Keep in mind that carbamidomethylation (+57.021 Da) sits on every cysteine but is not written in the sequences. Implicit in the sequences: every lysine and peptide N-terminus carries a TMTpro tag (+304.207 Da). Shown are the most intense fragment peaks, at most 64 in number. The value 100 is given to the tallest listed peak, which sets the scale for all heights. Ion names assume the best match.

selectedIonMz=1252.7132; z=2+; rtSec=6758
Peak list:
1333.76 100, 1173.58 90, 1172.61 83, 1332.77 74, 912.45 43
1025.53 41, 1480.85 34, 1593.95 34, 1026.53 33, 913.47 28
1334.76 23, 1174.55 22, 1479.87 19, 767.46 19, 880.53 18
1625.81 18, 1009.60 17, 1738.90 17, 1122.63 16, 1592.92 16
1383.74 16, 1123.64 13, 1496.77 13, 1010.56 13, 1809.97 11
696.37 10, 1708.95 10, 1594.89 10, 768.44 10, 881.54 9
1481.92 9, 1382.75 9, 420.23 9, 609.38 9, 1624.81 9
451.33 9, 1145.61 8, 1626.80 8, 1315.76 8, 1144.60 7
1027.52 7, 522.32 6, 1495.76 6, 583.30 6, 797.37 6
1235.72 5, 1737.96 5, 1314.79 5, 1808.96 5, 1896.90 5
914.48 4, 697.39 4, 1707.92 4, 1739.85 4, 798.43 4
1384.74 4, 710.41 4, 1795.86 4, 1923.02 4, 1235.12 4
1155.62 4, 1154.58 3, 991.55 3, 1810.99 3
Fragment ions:
451.33  y1 +K
522.32  y2 +A
609.38  y3 +S
710.41  y4 +T
767.46  y5 +G
880.53  y6 +L
1009.60  y7 +E
1122.63  y8 +L
1235.72  y9 +I
1332.77  y10 +P
1479.87  y11 +F
1592.92  y12 +L
1707.92  y13 +D
1808.96  y14 +T
420.23  b1 +D
583.30  b2 +Y
696.37  b3 +L
797.37  b4 +T
912.45  b5 +D
1025.53  b6 +L
1172.61  b7 +F
1382.75  b9 +PI
1495.76  b10 +L
1624.81  b11 +E
1737.96  b12 +L
991.55  y7-18
1314.79  y10-18
1315.76  y10-17
1154.58  b7-18
1155.62  b7-17
1144.60  a7
697.39  b3 isotope
768.44  y5 isotope
798.43  b4 isotope
881.54  y6 isotope
913.47  b5 isotope
1010.56  y7 isotope
1026.53  b6 isotope
1123.64  y8 isotope
Peptide call: DYLTDLFPILELGTSAK
Confidence in the match: very high, 99%
Mods: only the fixed ones; Chemical formula: C104[13C]14H188N20[15N]4O34; Precursor error: +1.9 ppm; Intensity explained: 56%

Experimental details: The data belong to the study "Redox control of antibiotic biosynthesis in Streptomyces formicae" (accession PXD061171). The sample was obtained from Streptomyces formicae. Conditions of this sample: material: whole-cell biomass; medium: SFM agar; time: 5 days growth. Peptides were produced with trypsin as the protease. Acquired on Orbitrap Eclipse with CID. Expect fragment mass errors of up to 0.5 m/z.